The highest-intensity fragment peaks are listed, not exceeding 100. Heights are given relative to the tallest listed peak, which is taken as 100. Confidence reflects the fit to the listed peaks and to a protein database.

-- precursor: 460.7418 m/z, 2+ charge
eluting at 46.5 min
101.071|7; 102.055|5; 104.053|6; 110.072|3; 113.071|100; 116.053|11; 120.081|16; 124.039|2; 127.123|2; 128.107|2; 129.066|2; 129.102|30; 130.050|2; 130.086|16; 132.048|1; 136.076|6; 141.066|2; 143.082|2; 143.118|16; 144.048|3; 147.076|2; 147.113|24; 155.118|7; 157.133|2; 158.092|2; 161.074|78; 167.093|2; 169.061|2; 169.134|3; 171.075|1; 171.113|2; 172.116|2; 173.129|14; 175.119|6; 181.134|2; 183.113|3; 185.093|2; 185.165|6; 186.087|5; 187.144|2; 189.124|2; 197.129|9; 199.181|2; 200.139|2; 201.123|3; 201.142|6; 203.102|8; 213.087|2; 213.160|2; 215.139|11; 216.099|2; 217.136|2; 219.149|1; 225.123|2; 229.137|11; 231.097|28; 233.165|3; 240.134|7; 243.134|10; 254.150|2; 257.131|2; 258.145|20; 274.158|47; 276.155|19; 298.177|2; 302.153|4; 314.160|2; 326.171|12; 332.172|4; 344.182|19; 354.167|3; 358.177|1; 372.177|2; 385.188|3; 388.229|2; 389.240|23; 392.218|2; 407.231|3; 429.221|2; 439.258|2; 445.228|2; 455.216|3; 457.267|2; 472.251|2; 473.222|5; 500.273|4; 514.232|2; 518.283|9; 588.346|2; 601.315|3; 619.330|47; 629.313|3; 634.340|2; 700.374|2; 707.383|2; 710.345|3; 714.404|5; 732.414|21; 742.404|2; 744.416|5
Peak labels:
147.113 → y1+ +K
276.155 → y2+ +E
389.240 → y3+ +L
518.283 → y4+ +E
619.330 → y5+ +T
732.414 → y6+ +L
302.153 → b2+ +[+57.0215]-ML
129.102 → y1-H2O+
130.086 → y1-NH3+
258.145 → y2-H2O+
500.273 → y4-H2O+
601.315 → y5-H2O+
714.404 → y6-H2O+
385.188 → b3-H2O+
514.232 → b4-H2O+
161.074 → a1+
274.158 → a2+
187.144 → LT-CO internal
197.129 → LT-H2O internal
203.102 → TE-CO internal
213.087 → TE-H2O internal
215.139 → LT internal
225.123 → EL-H2O internal
231.097 → TE internal
243.134 → EL internal
326.171 → LTE-H2O internal
344.182 → LTE internal
354.167 → ELE-H2O internal
372.177 → ELE internal
457.267 → LTEL internal
473.222 → TELE internal
102.055 → imm. E
104.053 → imm. M
Best candidate: [+57.0215]-MLTELEK
Confidence: 0.85
Runners-up: M[+57.0215]LTELEK (0.05)
Mods: carbamidomethylation on the N-terminus
Elemental formula: C39H69N9O14S
Theoretical neutral mass: 919.4685 Da
Matched intensity: 59%
Backbone bonds with an ion: 6 of 6
Neutral mass: 919.469 Da
Residues whose order the peaks leave open: none

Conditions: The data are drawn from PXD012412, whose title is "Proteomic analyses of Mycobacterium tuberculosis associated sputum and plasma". Species in the dataset: Mycobacterium tuberculosis and Homo sapiens. Sample details: extract: FASP tryptic digest. The digest was prepared with trypsin. Measured on Q Exactive (HCD).